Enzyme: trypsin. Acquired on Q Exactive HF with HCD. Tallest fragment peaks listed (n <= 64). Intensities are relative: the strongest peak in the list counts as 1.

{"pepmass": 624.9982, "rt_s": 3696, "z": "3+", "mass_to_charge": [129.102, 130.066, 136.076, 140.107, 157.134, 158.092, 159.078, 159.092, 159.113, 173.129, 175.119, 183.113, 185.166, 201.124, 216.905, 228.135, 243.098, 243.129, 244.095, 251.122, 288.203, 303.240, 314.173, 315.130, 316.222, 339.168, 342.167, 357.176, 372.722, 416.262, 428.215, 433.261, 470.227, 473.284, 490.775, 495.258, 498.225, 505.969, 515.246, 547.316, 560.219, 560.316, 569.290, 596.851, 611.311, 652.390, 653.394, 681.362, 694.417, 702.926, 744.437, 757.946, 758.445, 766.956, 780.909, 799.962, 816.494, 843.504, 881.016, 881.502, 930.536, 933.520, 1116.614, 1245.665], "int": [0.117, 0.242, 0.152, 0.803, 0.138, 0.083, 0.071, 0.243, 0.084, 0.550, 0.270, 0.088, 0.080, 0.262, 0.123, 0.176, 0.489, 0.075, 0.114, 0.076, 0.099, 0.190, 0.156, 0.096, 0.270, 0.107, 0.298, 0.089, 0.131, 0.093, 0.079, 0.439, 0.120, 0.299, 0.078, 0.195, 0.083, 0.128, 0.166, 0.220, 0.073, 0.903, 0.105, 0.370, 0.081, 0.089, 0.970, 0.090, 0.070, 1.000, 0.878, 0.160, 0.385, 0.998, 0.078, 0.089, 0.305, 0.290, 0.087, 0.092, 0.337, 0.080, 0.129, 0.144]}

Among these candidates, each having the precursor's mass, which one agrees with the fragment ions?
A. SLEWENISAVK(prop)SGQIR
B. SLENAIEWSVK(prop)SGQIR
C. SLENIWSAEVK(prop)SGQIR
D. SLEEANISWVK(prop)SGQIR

The peptide is SLENAIEWSVK(prop)SGQIR (B). The number of matched b and y ions is 9 for A, 13 for B, 9 for C and 10 for D.

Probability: 90%
Fragment matches: y1-NH3+ (158.092), immonium W (159.092), a2+ (173.129), y1+ (175.119), b2-H2O+ (183.113), b2+ (201.124), y2+ (288.203), internal AIE (314.173), internal ENA (315.130), internal LEN-H2O (339.168), internal LEN (357.176), y6++ (372.722), y3+ (416.262), internal LENA (428.215), y4+ (473.284), b5+ (515.246), y5+ (560.316), y6+ (744.437), y7+ (843.504), y8+ (930.536), y9+ (1116.614), y10+ (1245.665)